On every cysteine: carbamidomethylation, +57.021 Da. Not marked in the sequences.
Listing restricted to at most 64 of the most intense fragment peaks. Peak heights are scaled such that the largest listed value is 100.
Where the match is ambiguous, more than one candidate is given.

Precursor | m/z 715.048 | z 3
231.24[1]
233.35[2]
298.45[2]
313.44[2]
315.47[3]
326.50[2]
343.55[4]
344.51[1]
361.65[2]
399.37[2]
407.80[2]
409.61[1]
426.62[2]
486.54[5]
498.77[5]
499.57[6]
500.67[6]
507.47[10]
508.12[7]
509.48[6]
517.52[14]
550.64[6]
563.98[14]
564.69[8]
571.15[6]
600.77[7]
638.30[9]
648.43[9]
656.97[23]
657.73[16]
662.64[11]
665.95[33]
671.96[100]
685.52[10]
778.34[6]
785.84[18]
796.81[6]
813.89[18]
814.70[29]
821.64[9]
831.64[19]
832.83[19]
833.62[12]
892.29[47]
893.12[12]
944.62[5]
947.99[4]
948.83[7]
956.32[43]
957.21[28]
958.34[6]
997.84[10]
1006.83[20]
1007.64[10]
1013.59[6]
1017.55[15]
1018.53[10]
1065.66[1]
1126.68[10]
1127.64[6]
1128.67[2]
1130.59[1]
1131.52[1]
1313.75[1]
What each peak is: 892.29 is b14++; 956.32 is b15++; 1006.83 is b16++; 831.64 is y6+; 813.89 is b13++; 1017.55 is y7+; 563.98 is b10++; 517.52 is y4+; 685.52 is y5-H2O+; 997.84 is b16-H2O++; 1018.53 is y7+ 13C; 1126.68 is b10+; 507.47 is b9++; 1127.64 is b10+ 13C; 1013.59 is b9+; 509.48 is y7++; 233.35 is y2+; 231.24 is b2+
Match: TEDQKVIQALWQWRQTL
Match confidence: 0.99
Runners-up: nothing close
Modifications: none; Elemental formula: C97H151N27O28; Matched intensity: 36%; Observed mass: 2142.122 Da; Order taken from the database: T1-E2, D3-A9, Q12-W13

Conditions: Taxonomy: Gallus gallus. Digestion protease: trypsin. MS instrument: LTQ Orbitrap Velos. Expect fragment mass errors of up to 0.5 m/z.